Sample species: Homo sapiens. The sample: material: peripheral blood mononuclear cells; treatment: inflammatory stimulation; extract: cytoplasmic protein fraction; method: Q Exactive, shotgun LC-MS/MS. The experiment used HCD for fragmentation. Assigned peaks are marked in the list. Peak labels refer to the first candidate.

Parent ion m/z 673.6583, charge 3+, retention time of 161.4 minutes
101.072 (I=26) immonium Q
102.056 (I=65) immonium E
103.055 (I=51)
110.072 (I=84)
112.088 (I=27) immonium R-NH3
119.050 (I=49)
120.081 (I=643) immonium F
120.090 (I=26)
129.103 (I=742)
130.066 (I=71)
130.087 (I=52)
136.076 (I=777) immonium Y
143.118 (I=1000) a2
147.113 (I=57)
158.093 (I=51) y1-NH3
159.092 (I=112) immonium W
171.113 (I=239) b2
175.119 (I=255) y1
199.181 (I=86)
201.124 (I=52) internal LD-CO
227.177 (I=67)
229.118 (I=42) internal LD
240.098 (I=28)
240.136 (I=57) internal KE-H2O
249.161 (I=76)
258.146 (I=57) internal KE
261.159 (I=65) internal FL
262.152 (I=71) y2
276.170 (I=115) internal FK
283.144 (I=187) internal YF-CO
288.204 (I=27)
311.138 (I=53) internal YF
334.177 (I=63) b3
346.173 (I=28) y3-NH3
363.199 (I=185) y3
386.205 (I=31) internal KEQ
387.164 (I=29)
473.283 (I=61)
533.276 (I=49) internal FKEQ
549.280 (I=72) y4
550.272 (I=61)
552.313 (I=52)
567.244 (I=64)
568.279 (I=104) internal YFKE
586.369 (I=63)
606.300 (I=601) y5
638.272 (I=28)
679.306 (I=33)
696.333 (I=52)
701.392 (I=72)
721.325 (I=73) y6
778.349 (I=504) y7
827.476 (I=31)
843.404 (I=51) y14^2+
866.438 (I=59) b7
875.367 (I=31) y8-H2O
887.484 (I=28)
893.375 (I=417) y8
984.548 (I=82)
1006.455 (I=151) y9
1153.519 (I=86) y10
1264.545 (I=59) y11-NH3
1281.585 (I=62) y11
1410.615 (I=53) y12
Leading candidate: AVYFKEQFLDGDGWTSR (99%)
Modifications: none
Monoisotopic mass: 2017.9534 Da
Mass error: -0.2 ppm
Matched intensity: 76%
Backbone bonds with an ion: 14 of 16
From protein: Calreticulin (CALR, P27797)
Residues: 20-36
Order taken from the database: A1-V2, F4-K5